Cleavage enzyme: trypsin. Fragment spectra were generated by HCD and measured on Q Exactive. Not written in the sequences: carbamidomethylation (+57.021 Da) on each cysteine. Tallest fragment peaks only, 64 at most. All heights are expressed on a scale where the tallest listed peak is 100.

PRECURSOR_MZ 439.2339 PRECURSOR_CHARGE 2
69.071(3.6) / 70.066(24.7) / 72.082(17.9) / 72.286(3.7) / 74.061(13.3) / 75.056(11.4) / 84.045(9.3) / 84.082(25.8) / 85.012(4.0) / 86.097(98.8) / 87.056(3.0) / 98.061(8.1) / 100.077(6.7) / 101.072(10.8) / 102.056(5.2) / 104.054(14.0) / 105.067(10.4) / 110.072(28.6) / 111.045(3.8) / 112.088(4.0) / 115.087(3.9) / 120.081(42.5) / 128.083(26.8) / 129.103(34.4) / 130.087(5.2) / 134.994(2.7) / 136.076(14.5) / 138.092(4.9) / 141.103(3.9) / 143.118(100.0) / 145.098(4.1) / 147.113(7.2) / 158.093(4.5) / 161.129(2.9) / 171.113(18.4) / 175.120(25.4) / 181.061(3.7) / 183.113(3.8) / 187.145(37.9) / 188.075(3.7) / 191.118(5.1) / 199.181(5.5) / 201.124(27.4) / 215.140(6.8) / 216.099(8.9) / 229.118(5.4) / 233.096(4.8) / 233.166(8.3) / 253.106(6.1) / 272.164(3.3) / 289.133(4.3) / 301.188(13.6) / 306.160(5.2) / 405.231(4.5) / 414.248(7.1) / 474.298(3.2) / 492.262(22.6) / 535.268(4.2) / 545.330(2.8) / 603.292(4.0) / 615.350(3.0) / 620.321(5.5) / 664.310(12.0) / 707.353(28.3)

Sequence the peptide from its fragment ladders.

Precursor: m/z 439.2339; charge: 2+; neutral mass: 876.453 Da.

y ladder as read from the C-terminus, with water plus a proton (19.018) as the base:
y1 175.120: +156.102 = R
y2 306.160: +131.040 = M
y3 405.231: +99.071 = V
y4 492.262: +87.031 = S
y5 620.321: +128.059 = Q
y6 707.353: +87.032 = S
Last y -> MH+ (whole peptide): 170.11 = maybe A + V, or G + L/I; order not shown

That gives <170.11>SQSVMR; these steps do not settle the rest.

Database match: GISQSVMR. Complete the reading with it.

Gap 170.11 -> GI (170.106)
Its calculated mass is 876.449 Da, and the precursor gives 876.453.

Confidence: 99%
Ions assigned: Imm-V 72.082 | Imm-Q-17 84.045 | Imm-L/I 86.097 | Imm-Q 101.072 | Imm-M 104.054 | Imm-R-17 112.088 | a2 143.118 | y1-17 158.093 | b2 171.113 | y1 175.120 | internal IS-18 183.113 | internal IS 201.124 | internal SQ 216.099 | y2-17 289.133 | y2 306.160 | y3 405.231 | y4 492.262 | y5-17 603.292 | y5 620.321 | y6 707.353